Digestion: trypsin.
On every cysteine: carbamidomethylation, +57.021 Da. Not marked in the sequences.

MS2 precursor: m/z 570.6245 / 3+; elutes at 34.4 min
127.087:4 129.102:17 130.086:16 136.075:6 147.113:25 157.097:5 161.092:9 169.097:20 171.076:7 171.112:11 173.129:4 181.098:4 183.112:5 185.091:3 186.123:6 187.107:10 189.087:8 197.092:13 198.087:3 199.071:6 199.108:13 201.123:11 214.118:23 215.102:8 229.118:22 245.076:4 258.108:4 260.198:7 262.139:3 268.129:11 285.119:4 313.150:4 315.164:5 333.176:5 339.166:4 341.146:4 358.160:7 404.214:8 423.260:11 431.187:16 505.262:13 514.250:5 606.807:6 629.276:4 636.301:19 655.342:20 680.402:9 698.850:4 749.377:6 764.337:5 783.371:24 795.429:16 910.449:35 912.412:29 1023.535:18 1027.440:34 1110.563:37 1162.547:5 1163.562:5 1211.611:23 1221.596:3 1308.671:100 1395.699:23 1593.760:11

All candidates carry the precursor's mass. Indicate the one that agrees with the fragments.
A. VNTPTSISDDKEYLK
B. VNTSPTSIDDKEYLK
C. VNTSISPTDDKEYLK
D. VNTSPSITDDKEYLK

Answer: B

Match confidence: high, 99%
Fragment assignments:
mz,ion
129.102,y1-H2O
130.086,y1-NH3
136.075,Imm-Y
147.113,y1
157.097,int. SP-CO
161.092,int. TS-CO
171.076,int. TS-H2O
171.112,int. PT-CO
173.129,int. SI-CO
181.098,int. PT-H2O
183.112,int. SI-H2O
185.091,int. SP
186.123,a2
189.087,int. TS
197.092,b2-NH3
199.108,int. PT
201.123,int. SI
214.118,b2
229.118,int. ID
260.198,y2
315.164,b3
423.260,y3
514.250,int. PTSID
629.276,int. PTSIDD
680.402,y5
795.429,y6
910.449,y7
1023.535,y8
1110.563,y9
1211.611,y10
1308.671,y11
1395.699,y12
1593.760,y14-NH3